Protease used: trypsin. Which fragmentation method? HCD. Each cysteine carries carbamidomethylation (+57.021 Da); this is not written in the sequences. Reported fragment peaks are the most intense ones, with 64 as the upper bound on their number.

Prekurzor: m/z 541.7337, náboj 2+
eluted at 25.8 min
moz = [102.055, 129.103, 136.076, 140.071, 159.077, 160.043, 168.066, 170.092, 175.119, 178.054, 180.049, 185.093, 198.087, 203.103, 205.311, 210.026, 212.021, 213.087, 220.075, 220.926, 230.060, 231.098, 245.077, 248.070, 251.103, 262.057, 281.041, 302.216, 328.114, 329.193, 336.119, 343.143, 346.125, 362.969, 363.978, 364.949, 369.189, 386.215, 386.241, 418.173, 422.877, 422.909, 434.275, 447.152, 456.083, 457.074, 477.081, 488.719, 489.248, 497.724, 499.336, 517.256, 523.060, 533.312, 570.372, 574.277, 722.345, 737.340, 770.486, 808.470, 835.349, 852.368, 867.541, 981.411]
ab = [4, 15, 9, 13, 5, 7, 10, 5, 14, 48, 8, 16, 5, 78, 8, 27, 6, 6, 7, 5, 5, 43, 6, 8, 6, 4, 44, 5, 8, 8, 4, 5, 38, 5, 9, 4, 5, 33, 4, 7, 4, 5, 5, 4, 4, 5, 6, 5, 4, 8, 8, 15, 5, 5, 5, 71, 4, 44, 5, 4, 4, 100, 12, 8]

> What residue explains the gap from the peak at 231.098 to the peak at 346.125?
Gap: 115.027 | Match: aspartate (D) | Residue mass: 115.027

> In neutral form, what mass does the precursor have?
A neutral mass of 1081.453 Da follows from (m/z − 1.00728) × 2.

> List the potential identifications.
1. TEDYGMGPGR | 0.99

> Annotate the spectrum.
175.12 = y1; 329.19 = y3; 386.22 = y4; 517.26 = y5; 574.28 = y6; 737.34 = y7; 852.37 = y8; 981.41 = y9; 231.10 = b2; 346.13 = b3; 369.19 = y4-NH3; 835.35 = y8-NH3; 418.17 = y8-NH3²⁺; 213.09 = b2-H2O; 328.11 = b3-H2O; 203.10 = a2; 245.08 = ED internal; 336.12 = DYG internal; 343.14 = GMGP internal; 102.06 = immonium E; 136.08 = immonium Y

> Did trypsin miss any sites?
The peptide contains none.

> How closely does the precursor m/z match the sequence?
The calculated m/z is 541.7322, so the error is +2.8 ppm.